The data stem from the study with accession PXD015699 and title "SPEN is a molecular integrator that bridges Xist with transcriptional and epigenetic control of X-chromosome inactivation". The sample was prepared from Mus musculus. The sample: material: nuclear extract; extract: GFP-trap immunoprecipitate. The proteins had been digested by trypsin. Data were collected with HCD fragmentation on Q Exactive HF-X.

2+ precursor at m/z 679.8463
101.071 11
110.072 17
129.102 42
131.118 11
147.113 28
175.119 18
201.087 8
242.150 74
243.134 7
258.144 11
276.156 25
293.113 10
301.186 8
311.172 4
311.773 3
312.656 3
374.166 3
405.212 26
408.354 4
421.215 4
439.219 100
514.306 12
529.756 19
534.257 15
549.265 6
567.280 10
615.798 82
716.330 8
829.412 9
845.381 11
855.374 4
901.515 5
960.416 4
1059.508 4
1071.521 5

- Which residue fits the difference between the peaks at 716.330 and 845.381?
  The peaks are 129.051 apart, matching glutamate (E) with residue mass 129.043.

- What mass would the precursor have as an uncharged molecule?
  1357.678 Da; that is (m/z − 1.00728) times 2.

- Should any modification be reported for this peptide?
  The answer is no.

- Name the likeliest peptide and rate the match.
  ELMRGEEGRPGK - 0.99

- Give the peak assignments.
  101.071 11 ?
110.072 17 ?
129.102 42 y(1)-18
131.118 11 ?
147.113 28 y(1)
175.119 18 ?
201.087 8 ?
242.150 74 ?
243.134 7 b(2)
258.144 11 ?
276.156 25 ?
293.113 10 ?
301.186 8 y(3)
311.172 4 ?
311.773 3 ?
312.656 3 ?
374.166 3 ?
405.212 26 ?
408.354 4 ?
421.215 4 ?
439.219 100 ?
514.306 12 y(5)
529.756 19 b(9)^2+
534.257 15 ?
549.265 6 ?
567.280 10 ?
615.798 82 ?
716.330 8 b(6)
829.412 9 y(8)
845.381 11 b(7)
855.374 4 ?
901.515 5 ?
960.416 4 ?
1059.508 4 ?
1071.521 5 ?

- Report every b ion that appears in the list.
  b2, b6, b7 and b9.

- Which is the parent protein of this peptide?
  Chromodomain-helicase-DNA-binding protein 4 (Chd4, Q6PDQ2), residues 669 to 680.